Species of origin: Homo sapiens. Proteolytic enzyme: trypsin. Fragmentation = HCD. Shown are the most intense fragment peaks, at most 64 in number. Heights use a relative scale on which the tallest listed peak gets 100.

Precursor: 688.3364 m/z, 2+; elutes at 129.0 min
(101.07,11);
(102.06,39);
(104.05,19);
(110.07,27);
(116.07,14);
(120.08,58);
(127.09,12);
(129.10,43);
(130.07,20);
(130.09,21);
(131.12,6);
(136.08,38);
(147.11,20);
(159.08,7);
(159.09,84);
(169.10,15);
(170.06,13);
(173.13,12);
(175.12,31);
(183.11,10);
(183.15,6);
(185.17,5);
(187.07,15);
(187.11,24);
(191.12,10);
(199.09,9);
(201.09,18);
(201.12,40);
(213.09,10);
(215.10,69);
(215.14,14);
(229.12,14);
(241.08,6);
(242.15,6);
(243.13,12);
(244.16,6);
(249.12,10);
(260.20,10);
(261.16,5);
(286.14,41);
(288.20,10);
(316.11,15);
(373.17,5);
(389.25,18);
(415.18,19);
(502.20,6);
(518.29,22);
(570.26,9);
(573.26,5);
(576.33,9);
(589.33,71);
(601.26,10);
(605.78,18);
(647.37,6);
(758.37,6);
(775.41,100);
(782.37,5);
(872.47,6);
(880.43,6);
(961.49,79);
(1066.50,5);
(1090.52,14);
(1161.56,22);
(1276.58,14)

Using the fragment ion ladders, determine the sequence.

The uncharged mass of the precursor at m/z 688.3364 (2+) is 1374.658 Da.

Reading the y ions from the C-terminus, with water plus a proton (19.018) as the start:
y1 175.12: +156.10 = R
y2 288.20: +113.08 = L/I
y3 389.25: +101.05 = T
y4 518.29: +129.04 = E
y5 589.33: +71.04 = A
y6 775.41: +186.08 = W
y7 961.49: +186.08 = W
y8 1090.52: +129.03 = E
y9 1161.56: +71.04 = A
y10 1276.58: +115.02 = D
Interval from the last y ion to the full peptide (MH+): 99.09 = V

The b ladder begins at 1.007 (a proton) and is read from the N-terminus:
b2 215.10: +214.09 = a gap consistent with D + V
b3 286.14: +71.04 = A
b4 415.18: +129.04 = E
b5 601.26: +186.08 = W

The match is VDAEWWAETLR (calculated mass 1374.657 Da). Note that the steps do not separate L from I.

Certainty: almost certain
Labelled peaks: 102.06: immonium E, 159.08: int DA-CO, 159.09: immonium W, 175.12: y1, 187.07: int DA, 187.11: a2, 201.09: int AE, 215.10: b2, 215.14: int TL, 286.14: b3, 288.20: y2, 316.11: int DAE, 373.17: int WW, 389.25: y3, 415.18: b4, 502.20: int DAEW, 518.29: y4, 573.26: a5, 589.33: y5, 601.26: b5, 758.37: y6-NH3, 775.41: y6, 961.49: y7, 1090.52: y8, 1161.56: y9, 1276.58: y10